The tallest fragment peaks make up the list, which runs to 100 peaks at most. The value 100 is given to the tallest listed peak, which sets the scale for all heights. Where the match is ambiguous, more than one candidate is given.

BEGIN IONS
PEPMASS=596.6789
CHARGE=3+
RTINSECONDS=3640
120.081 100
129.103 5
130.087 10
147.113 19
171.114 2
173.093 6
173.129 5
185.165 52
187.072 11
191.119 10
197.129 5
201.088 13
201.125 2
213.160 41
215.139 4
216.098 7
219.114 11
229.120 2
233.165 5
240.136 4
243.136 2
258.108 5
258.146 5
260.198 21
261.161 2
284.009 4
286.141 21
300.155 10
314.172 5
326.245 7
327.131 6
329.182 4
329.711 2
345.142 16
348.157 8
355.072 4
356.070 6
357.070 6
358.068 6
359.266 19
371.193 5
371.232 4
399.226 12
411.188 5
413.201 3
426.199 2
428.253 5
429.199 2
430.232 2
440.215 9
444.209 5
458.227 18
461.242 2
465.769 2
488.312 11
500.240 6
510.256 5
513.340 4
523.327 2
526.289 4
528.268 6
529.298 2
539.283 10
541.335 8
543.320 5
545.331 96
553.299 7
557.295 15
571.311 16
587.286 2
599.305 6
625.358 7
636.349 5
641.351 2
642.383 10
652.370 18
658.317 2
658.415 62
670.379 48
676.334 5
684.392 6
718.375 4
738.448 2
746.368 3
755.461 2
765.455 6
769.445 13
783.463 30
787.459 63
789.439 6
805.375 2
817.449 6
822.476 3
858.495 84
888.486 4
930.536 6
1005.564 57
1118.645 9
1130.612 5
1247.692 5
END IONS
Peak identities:
- y1 +K, 147.113
- y2 +I, 260.198
- y3 +V, 359.266
- y4 +E, 488.312
- y5 +G, 545.331
- y6 +L, 658.415
- y6(2+), 329.711
- y7 +E, 787.459
- y8 +A, 858.495
- y9 +F, 1005.564
- y10 +I, 1118.645
- y11 +E, 1247.692
- b2 +VL, 213.160
- b3 +L, 326.245
- b6 +SGA, 541.335
- b7 +E, 670.379
- b8 +I, 783.463
- b9 +F, 930.536
- b11 +AE, 1130.612
- y1-H2O, 129.103
- y1-NH3, 130.087
- y7-H2O, 769.445
- b6-H2O, 523.327
- b7-H2O, 652.370
- b8-H2O, 765.455
- a2, 185.165
- a6, 513.340
- a7, 642.383
- int LG, 171.114
- int AE-CO, 173.093
- int LS-CO, 173.129
- int GE, 187.072
- int FA-CO, 191.119
- int AE, 201.088
- int LS, 201.125
- int EI-CO, 215.139
- int SGA, 216.098
- int FA, 219.114
- int EV, 229.120
- int IF-CO, 233.165
- int LSG-H2O, 240.136
- int EI, 243.136
- int GAE, 258.108
- int LSG, 258.146
- int IF, 261.161
- int GEV, 286.141
- int ELG, 300.155
- int AEI, 314.172
- int LSGA, 329.182
- int SGAE, 345.142
- int FAE, 348.157
- int GAEI, 371.193
- int LLSG, 371.232
- int LGEV, 399.226
- int ELGE, 429.199
- int AEIF, 461.242
- imm F, 120.081
Possible sequences:
1) VLLSGAEIFAELGEVIK 99%
Backbone bonds with an ion: 13 of 16 | From protein: Ketimine reductase mu-crystallin (CRYM, Q14894) | Residues: 261-277 | Species: Homo sapiens | Neutral mass: 1787.015 Da | Residues the ladder does not order: V1-L2, S4-A6

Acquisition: The specimen is from Homo sapiens. Peptides were fragmented with HCD.